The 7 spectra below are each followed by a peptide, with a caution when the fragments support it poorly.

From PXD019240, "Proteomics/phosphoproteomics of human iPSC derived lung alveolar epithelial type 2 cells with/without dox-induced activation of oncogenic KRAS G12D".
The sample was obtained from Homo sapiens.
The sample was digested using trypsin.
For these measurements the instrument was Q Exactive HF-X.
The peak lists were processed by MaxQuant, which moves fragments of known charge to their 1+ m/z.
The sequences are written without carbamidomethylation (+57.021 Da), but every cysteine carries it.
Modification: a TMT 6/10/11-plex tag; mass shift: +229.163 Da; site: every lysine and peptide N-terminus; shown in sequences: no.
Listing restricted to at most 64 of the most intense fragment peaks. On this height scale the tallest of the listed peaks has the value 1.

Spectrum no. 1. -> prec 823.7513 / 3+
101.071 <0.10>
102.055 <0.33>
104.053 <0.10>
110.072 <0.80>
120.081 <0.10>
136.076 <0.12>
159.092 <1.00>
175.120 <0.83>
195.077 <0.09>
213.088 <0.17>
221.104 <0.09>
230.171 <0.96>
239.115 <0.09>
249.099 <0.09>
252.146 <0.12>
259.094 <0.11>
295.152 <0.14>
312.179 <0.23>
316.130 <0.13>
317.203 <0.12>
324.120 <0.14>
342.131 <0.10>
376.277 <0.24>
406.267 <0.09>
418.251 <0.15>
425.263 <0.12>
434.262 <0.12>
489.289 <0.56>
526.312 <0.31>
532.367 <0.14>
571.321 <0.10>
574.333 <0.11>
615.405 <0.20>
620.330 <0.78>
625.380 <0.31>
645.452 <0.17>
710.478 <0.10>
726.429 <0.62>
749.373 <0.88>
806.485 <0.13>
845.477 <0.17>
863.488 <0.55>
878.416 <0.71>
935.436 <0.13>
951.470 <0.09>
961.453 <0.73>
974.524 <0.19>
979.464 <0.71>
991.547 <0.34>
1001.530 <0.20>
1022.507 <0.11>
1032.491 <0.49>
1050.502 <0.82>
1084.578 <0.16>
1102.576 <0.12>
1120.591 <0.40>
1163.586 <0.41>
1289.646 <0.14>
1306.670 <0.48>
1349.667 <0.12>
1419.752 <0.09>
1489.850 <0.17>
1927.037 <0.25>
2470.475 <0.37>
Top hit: STAMEETAIWEQHTVTLHR
Est. probability: 99%
Other candidates: -
Modified residues: only the fixed ones
Chemical formula: C104[13C]4H170N29[15N]O34S
Intensity explained: 81%
Observed mass: 2468.232 Da
Marked peaks:
m/z 101.071: Q immonium
m/z 102.055: E immonium
m/z 104.053: M immonium
m/z 110.072: H immonium
m/z 159.092: W immonium
m/z 175.120: y1
m/z 221.104: int HT-H2O
m/z 230.171: cleaved tag
m/z 239.115: int HT
m/z 259.094: int EE
m/z 295.152: y2-NH3
m/z 312.179: y2
m/z 316.130: int WE
m/z 317.203: b1
m/z 418.251: b2
m/z 425.263: y3
m/z 489.289: b3
m/z 526.312: y4
m/z 620.330: b4
m/z 625.380: y5
m/z 726.429: y6
m/z 749.373: b5
m/z 845.477: y7-H2O
m/z 863.488: y7
m/z 878.416: b6
m/z 951.470: a7
m/z 961.453: b7-H2O
m/z 974.524: y8-NH3
m/z 979.464: b7
m/z 991.547: y8
m/z 1022.507: a8
m/z 1032.491: b8-H2O
m/z 1050.502: b8
m/z 1102.576: y9-H2O
m/z 1120.591: y9
m/z 1163.586: b9
m/z 1289.646: y10-NH3
m/z 1306.670: y10
m/z 1349.667: b10
m/z 1419.752: y11

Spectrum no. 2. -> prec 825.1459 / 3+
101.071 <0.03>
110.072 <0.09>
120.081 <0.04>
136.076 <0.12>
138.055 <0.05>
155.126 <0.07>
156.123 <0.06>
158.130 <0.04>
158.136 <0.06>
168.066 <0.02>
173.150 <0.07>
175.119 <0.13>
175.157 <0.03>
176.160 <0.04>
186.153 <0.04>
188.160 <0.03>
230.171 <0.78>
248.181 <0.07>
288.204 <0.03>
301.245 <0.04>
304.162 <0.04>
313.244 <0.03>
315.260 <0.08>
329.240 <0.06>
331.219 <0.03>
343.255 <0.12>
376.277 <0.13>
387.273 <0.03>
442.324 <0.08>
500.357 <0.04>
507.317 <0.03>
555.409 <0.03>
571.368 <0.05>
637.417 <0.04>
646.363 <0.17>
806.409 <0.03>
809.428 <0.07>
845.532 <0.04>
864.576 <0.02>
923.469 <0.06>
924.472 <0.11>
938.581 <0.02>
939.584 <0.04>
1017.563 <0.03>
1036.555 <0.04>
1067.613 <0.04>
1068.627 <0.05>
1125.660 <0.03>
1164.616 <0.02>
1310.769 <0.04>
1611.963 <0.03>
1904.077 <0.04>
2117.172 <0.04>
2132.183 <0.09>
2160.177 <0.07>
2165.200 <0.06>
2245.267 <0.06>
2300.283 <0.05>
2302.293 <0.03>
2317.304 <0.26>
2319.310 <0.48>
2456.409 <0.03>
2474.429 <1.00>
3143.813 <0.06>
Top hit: IVEYEKEMEKMK
Est. probability: 90%
Other candidates: -
Modified residues: only the fixed ones
Chemical formula: C100[13C]16H193N19[15N]4O30S2
Intensity explained: 25%
Observed mass: 2472.416 Da
Marked peaks:
m/z 136.076: Y immonium
m/z 230.171: cleaved tag
m/z 315.260: a1
m/z 343.255: b1
m/z 376.277: y1
m/z 442.324: b2
m/z 507.317: y2
m/z 571.368: b3
m/z 864.576: y3

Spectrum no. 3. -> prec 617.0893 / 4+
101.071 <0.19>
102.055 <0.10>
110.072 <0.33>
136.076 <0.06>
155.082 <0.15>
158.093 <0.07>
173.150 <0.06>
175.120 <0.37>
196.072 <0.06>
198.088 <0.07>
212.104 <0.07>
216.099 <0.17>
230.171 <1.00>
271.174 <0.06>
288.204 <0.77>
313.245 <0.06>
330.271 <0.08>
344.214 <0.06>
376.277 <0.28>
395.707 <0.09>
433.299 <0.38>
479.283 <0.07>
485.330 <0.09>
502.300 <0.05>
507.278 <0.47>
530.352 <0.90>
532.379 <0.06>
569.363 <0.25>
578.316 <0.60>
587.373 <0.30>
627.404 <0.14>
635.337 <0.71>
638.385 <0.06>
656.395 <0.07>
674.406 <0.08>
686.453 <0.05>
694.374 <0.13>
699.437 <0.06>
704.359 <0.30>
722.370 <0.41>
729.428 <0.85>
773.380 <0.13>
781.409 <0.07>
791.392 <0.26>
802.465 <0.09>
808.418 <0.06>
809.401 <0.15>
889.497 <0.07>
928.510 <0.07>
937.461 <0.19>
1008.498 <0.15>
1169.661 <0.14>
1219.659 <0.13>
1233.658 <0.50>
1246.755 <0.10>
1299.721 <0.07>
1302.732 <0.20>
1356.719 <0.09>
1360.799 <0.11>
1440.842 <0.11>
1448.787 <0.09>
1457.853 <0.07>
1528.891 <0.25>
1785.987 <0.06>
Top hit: GGYAGSSQAPNKSAGSGPGK
Est. probability: 99%
Other candidates: -
Modified residues: only the fixed ones
Chemical formula: C97[13C]12H176N27[15N]3O34
Intensity explained: 68%
Observed mass: 2464.328 Da
Marked peaks:
m/z 101.071: Q immonium
m/z 136.076: Y immonium
m/z 155.082: int GP
m/z 198.088: int SQ-H2O
m/z 212.104: int PN
m/z 216.099: int SQ
m/z 230.171: cleaved tag
m/z 344.214: b2
m/z 376.277: y1
m/z 433.299: y2
m/z 479.283: a3
m/z 507.278: b3
m/z 530.352: y3
m/z 569.363: y4-H2O
m/z 578.316: b4
m/z 587.373: y4
m/z 635.337: b5
m/z 656.395: y5-H2O
m/z 674.406: y5
m/z 694.374: a6
m/z 704.359: b6-H2O
m/z 722.370: b6
m/z 729.428: y11²⁺
m/z 781.409: a7
m/z 791.392: b7-H2O
m/z 802.465: y7
m/z 809.401: b7
m/z 889.497: y8
m/z 937.461: b8
m/z 1008.498: b9
m/z 1246.755: y9
m/z 1360.799: y10
m/z 1457.853: y11
m/z 1528.891: y12

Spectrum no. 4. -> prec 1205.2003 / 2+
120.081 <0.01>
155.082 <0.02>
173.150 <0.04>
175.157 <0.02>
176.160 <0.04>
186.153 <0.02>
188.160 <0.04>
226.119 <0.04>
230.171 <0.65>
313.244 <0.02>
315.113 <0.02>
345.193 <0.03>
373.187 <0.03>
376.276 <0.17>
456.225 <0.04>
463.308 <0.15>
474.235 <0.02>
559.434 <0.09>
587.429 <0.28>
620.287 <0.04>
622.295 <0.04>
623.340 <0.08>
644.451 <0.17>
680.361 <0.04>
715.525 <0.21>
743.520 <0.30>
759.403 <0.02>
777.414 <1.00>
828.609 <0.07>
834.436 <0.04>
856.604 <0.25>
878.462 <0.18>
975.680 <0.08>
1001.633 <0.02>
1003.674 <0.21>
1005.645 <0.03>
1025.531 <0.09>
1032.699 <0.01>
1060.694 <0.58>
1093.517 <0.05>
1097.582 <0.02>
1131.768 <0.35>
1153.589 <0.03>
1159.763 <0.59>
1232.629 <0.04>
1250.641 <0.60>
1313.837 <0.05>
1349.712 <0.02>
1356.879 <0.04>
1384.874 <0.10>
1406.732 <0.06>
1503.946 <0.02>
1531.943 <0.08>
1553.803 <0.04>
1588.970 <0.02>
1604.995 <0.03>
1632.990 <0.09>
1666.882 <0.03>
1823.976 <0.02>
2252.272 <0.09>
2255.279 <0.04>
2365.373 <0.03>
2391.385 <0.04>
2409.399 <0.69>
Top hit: KGVLFGVPGAFTPGCSK
Est. probability: 99%
Other candidates: -
Modified residues: only the fixed ones
Chemical formula: C103[13C]12H184N23[15N]3O27S
Intensity explained: 91%
Observed mass: 2408.386 Da
Marked peaks:
m/z 120.081: F immonium
m/z 155.082: int PG
m/z 226.119: int PGA
m/z 230.171: cleaved tag
m/z 315.113: int PGC
m/z 373.187: int PGAF
m/z 376.276: y1
m/z 463.308: y2
m/z 474.235: int PGAFT
m/z 559.434: a1
m/z 587.429: b1
m/z 623.340: y3
m/z 644.451: b2
m/z 680.361: y4
m/z 715.525: a3
m/z 743.520: b3
m/z 759.403: y5-H2O
m/z 777.414: y5
m/z 828.609: a4
m/z 856.604: b4
m/z 878.462: y6
m/z 975.680: a5
m/z 1003.674: b5
m/z 1025.531: y7
m/z 1032.699: a6
m/z 1060.694: b6
m/z 1131.768: a7
m/z 1153.589: y9
m/z 1159.763: b7
m/z 1232.629: y10-H2O
m/z 1250.641: y10
m/z 1313.837: b9
m/z 1349.712: y11
m/z 1356.879: a10
m/z 1384.874: b10
m/z 1406.732: y12
m/z 1503.946: a11
m/z 1531.943: b11
m/z 1553.803: y13
m/z 1604.995: a12
m/z 1632.990: b12
m/z 1666.882: y14
m/z 2409.399: precursor

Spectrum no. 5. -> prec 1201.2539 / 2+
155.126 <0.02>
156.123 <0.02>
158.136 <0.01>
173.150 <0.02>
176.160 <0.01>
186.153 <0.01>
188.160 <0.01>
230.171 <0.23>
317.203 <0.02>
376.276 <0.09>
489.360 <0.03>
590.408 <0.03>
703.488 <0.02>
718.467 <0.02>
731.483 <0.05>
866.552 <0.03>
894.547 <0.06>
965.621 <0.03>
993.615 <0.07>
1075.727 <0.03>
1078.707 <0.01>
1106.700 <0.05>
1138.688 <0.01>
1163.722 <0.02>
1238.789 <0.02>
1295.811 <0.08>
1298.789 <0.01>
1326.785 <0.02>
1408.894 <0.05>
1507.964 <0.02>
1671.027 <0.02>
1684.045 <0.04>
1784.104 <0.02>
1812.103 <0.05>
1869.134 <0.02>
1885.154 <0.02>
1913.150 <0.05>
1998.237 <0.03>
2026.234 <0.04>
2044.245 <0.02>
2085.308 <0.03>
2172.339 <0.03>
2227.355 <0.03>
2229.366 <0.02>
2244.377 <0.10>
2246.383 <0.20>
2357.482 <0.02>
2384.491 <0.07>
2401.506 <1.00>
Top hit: SGKYVLGYKQTLK
Est. probability: 99%
Other candidates: -
Modified residues: only the fixed ones
Chemical formula: C101[13C]16H193N21[15N]4O27
Intensity explained: 79%
Observed mass: 2400.493 Da
Marked peaks:
m/z 230.171: cleaved tag
m/z 317.203: b1
m/z 376.276: y1
m/z 489.360: y2
m/z 590.408: y3
m/z 703.488: a3
m/z 718.467: y4
m/z 731.483: b3
m/z 866.552: a4
m/z 894.547: b4
m/z 965.621: a5
m/z 993.615: b5
m/z 1075.727: y5
m/z 1078.707: a6
m/z 1106.700: b6
m/z 1163.722: b7
m/z 1238.789: y6
m/z 1295.811: y7
m/z 1298.789: a8
m/z 1326.785: b8
m/z 1408.894: y8
m/z 1507.964: y9
m/z 1671.027: y10
m/z 1684.045: b9
m/z 1784.104: a10
m/z 1812.103: b10
m/z 1885.154: a11
m/z 1913.150: b11
m/z 1998.237: a12
m/z 2026.234: b12
m/z 2085.308: y12
m/z 2401.506: precursor

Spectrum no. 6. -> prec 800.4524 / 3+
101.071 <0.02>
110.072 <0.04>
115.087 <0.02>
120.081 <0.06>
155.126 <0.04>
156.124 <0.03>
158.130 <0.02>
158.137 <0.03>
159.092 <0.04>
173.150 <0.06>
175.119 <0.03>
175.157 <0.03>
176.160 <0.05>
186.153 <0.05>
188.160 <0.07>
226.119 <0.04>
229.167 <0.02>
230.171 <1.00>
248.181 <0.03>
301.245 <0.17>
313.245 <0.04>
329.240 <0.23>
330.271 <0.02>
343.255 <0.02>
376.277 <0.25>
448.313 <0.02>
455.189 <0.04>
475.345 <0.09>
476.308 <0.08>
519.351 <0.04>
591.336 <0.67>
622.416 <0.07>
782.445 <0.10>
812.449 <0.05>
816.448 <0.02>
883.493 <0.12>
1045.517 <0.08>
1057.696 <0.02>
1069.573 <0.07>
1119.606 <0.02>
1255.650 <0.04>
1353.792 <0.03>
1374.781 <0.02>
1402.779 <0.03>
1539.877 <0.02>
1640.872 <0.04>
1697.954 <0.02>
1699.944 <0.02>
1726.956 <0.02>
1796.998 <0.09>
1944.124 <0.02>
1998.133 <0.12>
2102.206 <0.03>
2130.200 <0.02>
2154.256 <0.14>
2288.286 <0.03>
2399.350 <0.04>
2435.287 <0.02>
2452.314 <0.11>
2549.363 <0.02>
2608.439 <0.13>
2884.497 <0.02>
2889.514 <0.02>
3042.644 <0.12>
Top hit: SSDDQKIISYLWEK
Est. probability: 60%
Other candidates: anything else (40%)
Observed mass: 2398.335 Da
Marked peaks:
m/z 101.071: Q immonium
m/z 159.092: W immonium
m/z 230.171: cleaved tag
m/z 376.277: y1
m/z 1119.606: b6
m/z 2399.350: precursor

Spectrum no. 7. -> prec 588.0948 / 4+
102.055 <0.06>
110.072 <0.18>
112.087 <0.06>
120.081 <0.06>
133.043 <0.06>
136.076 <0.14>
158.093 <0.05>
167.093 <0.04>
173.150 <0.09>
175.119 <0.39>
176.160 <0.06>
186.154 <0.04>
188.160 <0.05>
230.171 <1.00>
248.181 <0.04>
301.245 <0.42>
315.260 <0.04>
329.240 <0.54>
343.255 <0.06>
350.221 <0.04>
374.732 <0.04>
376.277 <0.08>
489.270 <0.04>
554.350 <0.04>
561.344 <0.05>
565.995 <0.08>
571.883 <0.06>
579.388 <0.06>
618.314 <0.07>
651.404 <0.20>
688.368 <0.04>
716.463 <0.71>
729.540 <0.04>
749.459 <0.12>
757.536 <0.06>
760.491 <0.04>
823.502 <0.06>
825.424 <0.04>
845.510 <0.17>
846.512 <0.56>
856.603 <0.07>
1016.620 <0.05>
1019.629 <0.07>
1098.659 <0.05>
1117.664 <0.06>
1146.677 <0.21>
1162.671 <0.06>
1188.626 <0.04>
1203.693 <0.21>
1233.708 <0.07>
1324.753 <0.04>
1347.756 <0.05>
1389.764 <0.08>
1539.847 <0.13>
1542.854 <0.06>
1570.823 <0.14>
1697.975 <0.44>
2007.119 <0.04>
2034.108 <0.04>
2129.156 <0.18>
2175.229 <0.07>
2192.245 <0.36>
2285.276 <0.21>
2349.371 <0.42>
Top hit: LTETKDGSGLEEKVR
Est. probability: 90%
Other candidates: -
Modified residues: only the fixed ones
Chemical formula: C93[13C]12H180N23[15N]3O33
Intensity explained: 29%
Observed mass: 2348.350 Da
Marked peaks:
m/z 102.055: E immonium
m/z 112.087: R-NH3 immonium
m/z 158.093: y1-NH3
m/z 175.119: y1
m/z 230.171: cleaved tag
m/z 315.260: a1
m/z 343.255: b1
m/z 760.491: y4
m/z 1146.677: b6
m/z 1203.693: b7
m/z 1347.756: b9
m/z 2007.119: y14
m/z 2349.371: precursor